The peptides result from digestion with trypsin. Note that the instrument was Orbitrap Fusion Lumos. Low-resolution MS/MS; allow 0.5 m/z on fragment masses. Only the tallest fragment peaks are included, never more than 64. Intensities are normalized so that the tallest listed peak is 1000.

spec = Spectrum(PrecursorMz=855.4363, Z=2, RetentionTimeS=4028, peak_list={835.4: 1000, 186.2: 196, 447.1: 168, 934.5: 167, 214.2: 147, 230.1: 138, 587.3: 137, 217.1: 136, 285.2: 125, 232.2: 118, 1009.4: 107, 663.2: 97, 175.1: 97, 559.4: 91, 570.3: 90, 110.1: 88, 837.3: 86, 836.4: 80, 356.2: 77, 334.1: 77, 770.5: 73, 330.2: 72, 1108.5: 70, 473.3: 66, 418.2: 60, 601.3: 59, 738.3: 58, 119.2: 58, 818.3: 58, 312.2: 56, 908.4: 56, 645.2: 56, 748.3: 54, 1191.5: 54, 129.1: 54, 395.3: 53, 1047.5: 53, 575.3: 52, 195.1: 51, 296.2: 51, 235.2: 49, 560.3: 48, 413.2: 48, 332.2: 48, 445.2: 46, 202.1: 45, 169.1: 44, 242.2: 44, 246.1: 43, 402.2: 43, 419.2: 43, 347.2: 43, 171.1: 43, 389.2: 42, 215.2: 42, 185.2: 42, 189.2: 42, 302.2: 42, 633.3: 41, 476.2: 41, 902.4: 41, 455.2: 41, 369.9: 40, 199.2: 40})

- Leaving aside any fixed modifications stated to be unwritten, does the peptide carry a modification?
  Yes, this peptide has oxidation on M6.

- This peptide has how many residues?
  16 residues.

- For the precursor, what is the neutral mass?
  1708.858 Da, where the mass equals 2 times (m/z − 1.00728).

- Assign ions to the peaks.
  186.2 a2; 214.2 b2; 587.3 y5; 285.2 b3; 1009.4 y9; 175.1 y1; 570.3 y5-NH3; 837.3 y7; 356.2 b4; 1108.5 y10; 473.3 y4-NH3; 908.4 y8; 246.1 y2; 455.2 b5

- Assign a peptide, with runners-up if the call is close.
  1. NVAAVM(ox)VTASYPPFAR (confident)

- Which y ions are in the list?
  y1, y2, y5, y7, y8, y9 and y10.

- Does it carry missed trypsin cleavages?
  It has none.

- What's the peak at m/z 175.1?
  The ion at m/z 175.1 is y1, corresponding to the last residue (R), charge 1+.